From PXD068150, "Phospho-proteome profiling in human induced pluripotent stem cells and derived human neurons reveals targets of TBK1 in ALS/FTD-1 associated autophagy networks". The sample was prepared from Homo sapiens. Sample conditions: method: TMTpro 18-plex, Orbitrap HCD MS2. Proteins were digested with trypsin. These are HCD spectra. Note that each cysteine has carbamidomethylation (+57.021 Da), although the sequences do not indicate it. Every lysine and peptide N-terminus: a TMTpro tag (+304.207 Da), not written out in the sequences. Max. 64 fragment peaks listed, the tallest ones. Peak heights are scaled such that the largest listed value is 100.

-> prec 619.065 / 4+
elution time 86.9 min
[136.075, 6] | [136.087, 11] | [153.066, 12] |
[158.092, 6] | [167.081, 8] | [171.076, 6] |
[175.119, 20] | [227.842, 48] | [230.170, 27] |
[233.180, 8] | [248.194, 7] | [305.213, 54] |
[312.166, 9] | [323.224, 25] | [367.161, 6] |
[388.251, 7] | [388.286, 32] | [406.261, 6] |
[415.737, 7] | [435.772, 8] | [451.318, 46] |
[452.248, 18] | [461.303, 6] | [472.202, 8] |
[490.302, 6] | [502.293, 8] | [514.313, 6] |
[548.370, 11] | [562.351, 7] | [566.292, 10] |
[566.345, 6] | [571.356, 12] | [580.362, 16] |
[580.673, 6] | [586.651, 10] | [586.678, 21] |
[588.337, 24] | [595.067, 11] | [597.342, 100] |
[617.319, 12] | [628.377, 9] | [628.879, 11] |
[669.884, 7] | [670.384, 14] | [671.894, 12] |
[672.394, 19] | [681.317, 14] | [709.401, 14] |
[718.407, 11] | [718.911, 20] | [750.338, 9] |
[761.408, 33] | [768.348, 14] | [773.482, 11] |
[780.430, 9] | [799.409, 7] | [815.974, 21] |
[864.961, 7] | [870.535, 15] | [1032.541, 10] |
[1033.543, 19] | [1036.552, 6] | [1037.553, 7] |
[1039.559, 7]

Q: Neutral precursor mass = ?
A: The neutral mass is 2472.231 Da, from (m/z − 1.00728) × 4.

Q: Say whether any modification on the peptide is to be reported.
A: Yes, oxidation on M1 and oxidation on M5.

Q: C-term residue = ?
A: Lysine (K).

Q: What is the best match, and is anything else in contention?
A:
1. M(ox)NDSM(ox)DTSNKEEK (0.99)

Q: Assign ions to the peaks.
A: y1 451.318 | y2 580.362 | y3 709.401 | y4^2+ 571.356 | y5^2+ 628.377 | y6^2+ 671.894 | b1 452.248 | b2 566.292 | b3 681.317 | b4 768.348 | y2-18 562.351 | b2-64 502.293 | b3-64 617.319 | b4-18 750.338 | tag ion 305.213 | y5^2+ iso1 628.879

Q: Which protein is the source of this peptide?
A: Retinoblastoma-associated protein (RB1, P06400), residues 916 to 928.